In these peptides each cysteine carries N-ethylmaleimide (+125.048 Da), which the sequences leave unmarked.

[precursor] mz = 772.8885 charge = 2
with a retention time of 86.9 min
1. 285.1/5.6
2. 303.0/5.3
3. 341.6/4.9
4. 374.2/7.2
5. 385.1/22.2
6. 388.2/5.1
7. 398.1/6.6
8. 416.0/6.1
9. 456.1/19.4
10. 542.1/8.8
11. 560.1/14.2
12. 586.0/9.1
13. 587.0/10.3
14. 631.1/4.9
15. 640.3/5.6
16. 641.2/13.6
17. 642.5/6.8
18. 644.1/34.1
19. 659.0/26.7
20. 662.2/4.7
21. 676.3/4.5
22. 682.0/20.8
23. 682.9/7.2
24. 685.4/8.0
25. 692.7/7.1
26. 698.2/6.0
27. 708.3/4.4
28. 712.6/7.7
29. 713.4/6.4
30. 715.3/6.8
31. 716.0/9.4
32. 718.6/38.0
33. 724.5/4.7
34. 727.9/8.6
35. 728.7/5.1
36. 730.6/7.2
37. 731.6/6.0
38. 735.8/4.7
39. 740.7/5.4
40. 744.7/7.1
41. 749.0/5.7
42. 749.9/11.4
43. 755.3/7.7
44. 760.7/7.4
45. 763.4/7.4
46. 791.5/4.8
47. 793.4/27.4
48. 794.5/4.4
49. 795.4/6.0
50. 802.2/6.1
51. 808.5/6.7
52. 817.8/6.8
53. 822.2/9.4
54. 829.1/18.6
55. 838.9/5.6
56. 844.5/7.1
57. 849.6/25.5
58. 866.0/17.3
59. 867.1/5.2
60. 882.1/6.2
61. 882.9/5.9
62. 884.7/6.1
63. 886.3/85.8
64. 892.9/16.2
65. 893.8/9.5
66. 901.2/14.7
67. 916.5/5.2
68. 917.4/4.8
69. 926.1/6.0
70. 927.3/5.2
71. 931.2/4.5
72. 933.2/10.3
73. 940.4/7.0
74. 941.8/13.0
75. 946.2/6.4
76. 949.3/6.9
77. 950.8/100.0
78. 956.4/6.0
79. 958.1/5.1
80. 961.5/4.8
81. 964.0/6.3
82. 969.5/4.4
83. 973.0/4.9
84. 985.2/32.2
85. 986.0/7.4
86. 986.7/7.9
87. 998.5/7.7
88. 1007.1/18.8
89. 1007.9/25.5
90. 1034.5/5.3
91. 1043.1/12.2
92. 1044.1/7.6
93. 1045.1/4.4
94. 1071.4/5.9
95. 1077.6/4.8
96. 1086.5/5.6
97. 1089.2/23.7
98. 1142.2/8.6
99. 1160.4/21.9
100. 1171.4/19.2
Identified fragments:
385.1	y3
456.1	y4
542.1	b4-H2O
560.1	b4
586.0	y12++
631.1	a5
641.2	b5-H2O
644.1	y6
659.0	b5
715.3	y7
716.0	b6
802.2	a8
829.1	y9
886.3	y10
901.2	b9
985.2	y11
1071.4	b11-H2O
1089.2	b11
1160.4	b12
1171.4	y12
Peptide matches:
1. EMIWVGGGAGMAPLR 99%
Mods: none
Chemical formula: C68H109N19O18S2
Monoisotopic mass: 1543.7639 Da
Precursor mass error: -1.0 ppm
Share of listed intensity explained: 35%
Cleavages seen: 8 of 14
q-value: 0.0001
Precursor neutral mass: 1543.762 Da
Order not shown by the fragments: E1-I3, G10-M11, P13-R15

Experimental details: Cleavage enzyme: trypsin. Setup: Orbitrap Fusion Lumos, CID. The fragment scans are low resolution (about ±0.5 m/z).